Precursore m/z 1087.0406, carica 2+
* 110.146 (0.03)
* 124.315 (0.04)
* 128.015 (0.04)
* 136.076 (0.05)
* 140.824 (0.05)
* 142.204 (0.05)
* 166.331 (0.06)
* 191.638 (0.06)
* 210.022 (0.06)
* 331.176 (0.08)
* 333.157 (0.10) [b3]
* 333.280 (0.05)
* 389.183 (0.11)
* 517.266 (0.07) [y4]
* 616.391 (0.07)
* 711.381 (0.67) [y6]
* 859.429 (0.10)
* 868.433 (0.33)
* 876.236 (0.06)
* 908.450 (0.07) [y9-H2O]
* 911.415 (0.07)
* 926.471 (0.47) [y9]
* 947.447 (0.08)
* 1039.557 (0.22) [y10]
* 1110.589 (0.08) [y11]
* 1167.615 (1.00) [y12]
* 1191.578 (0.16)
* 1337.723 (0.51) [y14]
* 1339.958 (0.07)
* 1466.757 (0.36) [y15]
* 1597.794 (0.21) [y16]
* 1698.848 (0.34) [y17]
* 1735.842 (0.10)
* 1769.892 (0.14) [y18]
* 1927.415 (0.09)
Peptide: FGQAATMEGIGAIGGTPPAFNR(+10)
Probability: 0.99
Runners-up: none
PTMs: a heavy SILAC label on R22
Elemental formula: C89[13C]6H147N23[15N]4O29S
Monoisotopic mass: 2172.0661 Da
Precursor mass error: +0.2 ppm
Share of listed intensity explained: 70%
Protein: Non-POU domain-containing octamer-binding protein (NONO, Q15233)
Position in protein: 435-456
Protein's organism: Homo sapiens
Measured neutral mass: 2172.067 Da
Residues the ladder does not order: F1-Q3, G9-I10, G14-T16, A19-R22

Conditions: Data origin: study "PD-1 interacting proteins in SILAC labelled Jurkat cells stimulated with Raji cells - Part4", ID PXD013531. The sample derives from Homo sapiens. Experimental condition: strain: Jurkat T cells with heavy-labelled Raji B cells; material: PD-1-OST affinity-purified complexes from cell lysate; extract: Strep-Tactin affinity purification. Protein cleavage by trypsin. The mass spectrometer used for acquisition was Orbitrap Fusion Lumos. Note that fragments of known charge are reported as if singly charged.